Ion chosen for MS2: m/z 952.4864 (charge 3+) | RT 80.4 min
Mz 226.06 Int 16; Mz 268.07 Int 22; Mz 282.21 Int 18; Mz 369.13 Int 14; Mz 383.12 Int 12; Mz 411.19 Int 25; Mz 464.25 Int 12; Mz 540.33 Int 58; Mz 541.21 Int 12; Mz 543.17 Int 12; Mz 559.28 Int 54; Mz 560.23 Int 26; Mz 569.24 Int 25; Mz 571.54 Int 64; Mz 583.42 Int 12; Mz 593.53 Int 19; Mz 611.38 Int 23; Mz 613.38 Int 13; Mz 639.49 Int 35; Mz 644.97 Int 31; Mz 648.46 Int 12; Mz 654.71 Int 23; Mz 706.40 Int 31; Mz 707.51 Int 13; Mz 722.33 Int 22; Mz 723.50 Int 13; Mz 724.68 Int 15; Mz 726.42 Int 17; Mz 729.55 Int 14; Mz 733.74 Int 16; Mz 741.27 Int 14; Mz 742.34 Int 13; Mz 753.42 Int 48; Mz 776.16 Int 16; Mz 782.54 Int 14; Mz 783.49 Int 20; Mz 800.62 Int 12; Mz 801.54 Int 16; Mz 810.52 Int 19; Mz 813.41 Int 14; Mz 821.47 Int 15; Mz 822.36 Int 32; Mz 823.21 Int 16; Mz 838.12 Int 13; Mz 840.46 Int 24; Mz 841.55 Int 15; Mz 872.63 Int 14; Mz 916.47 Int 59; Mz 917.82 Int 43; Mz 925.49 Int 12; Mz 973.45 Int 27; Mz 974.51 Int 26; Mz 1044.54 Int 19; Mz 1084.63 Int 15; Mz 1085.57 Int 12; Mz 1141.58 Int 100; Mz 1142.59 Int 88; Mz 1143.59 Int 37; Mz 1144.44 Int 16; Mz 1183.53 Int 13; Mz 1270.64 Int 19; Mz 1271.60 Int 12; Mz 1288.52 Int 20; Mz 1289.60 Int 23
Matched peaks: 1141.58 (y11); 1142.59 (y11 isotope); 571.54 (y11++); 916.47 (y8); 559.28 (y5); 822.36 (b9-H2O); 644.97 (y12++); 706.40 (y6); 973.45 (y9); 560.23 (y5 isotope); 569.24 (b6); 840.46 (b9); 268.07 (b3-H2O); 1288.52 (y12); 1044.54 (y10); 1270.64 (b13); 823.21 (b9-H2O isotope); 841.55 (b9 isotope); 1084.63 (b11); 741.27 (b8); 1183.53 (b12); 707.51 (y6 isotope); 383.12 (b4); 1085.57 (b11 isotope)
Potential peptides:
1) LGDPSVATVEDVSPTVFPAGPLFPTEGR | 99%
Mass error: -0.5 ppm | Backbone bonds with an ion: 14 of 27 | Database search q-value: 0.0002 | Termini: one end was not made by the enzyme | Order not fixed by the main ion series: L1-P4, S5-V6, A7-T8, E10-D11, P14-V16, P21-L22, P24-R28

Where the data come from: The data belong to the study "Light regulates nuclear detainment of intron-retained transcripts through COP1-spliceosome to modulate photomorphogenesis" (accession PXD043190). The sample originates from Arabidopsis thaliana. The sample: genotype: DCS6 overexpression (YFP tag); treatment: immunoprecipitation bait DCS6 (YFP tag). Peptides were produced with trypsin as the protease. For these measurements the instrument was Orbitrap Fusion and fragmentation was done by HCD. MS2 resolution: low (0.5 m/z tolerance).